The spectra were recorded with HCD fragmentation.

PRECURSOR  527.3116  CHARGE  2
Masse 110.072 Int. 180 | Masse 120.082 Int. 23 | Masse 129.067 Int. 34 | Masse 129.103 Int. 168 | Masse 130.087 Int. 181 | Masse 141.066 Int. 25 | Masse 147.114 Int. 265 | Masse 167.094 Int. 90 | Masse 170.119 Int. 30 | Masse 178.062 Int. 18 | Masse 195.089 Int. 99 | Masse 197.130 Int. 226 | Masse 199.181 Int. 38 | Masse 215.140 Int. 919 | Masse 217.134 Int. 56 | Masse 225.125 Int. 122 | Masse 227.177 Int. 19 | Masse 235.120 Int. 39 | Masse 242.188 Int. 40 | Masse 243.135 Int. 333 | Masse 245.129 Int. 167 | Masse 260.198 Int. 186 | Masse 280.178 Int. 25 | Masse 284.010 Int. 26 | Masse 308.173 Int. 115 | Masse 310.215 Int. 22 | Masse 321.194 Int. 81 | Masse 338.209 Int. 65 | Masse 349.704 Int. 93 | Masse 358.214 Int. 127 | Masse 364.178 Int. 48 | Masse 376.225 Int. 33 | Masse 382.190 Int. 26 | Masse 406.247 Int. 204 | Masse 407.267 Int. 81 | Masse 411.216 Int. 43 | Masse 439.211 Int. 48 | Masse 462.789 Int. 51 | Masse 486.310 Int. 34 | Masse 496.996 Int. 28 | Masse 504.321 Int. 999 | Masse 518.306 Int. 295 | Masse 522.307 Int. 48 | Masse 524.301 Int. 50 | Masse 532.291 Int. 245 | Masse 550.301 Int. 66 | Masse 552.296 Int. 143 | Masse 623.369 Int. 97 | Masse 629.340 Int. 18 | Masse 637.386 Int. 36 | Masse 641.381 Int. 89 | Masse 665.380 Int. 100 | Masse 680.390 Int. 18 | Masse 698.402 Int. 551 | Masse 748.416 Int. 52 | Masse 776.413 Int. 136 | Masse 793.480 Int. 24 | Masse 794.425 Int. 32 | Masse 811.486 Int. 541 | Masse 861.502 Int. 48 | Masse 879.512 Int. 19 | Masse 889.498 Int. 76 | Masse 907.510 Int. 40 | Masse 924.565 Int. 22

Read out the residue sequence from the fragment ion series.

The neutral mass of the precursor (m/z 527.3116, 2+) is 1052.609 Da.

y series, reading in from the C-terminus, initial value water plus a proton (19.018):
y1 147.114: +128.096 = K
y2 260.198: +113.084 = L/I
y3 407.267: +147.069 = F
y4 504.321: +97.054 = P
y5 641.381: +137.060 = H
y6 698.402: +57.021 = G
y7 811.486: +113.084 = L/I
y8 924.565: +113.079 = L/I
Final y -> MH+: 129.05 = E

b ions: N-terminus first, starting mass one proton (1.007):
b2 243.135: +242.128 = possibly E + L/I, or K + N (order not shown)
b(n) 550.301: +307.166 = an unread stretch
b(n) 794.425: +244.124 = possibly F + P, or L/I + M (order not shown)
b(n) 907.510: +113.085 = L/I
The last b ion falls 128.10 short of MH+ minus water, which corresponds to K

Matched peptide: ELLGHPFLK. Calculated mass: 1052.602 Da. The masses do not tell L from I, so that choice is not read from the ladders.

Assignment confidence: 99%
Fragment ions: 504.321 y4, 215.140 a2, 698.402 y6, 811.486 y7, 243.135 b2, 518.306 precursor-H2O++, 147.114 y1, 532.291 b5-H2O, 406.247 y7++, 260.198 y2, 130.087 y1-NH3, 110.072 H immonium, 129.103 y1-H2O, 245.129 internal-PF, 776.413 b7-H2O, 358.214 internal-PFL, 225.125 b2-H2O, 308.173 internal-LGH, 195.089 internal-GH, 349.704 y6++, 167.094 internal-GH-CO, 641.381 y5, 321.194 y5++, 407.267 y3, 889.498 b8-H2O, 550.301 b5, 338.209 b3-H2O, 217.134 internal-PF-CO, 462.789 y8++, 439.211 internal-GHPF, 522.307 a5, 907.510 b8, 242.188 y2-H2O, 235.120 internal-HP, 199.181 internal-LL-CO, 486.310 y4-H2O, 794.425 b7, 382.190 internal-HPF, 120.082 F immonium, 924.565 y8, 227.177 internal-LL, 879.512 a8, 629.340 b6-H2O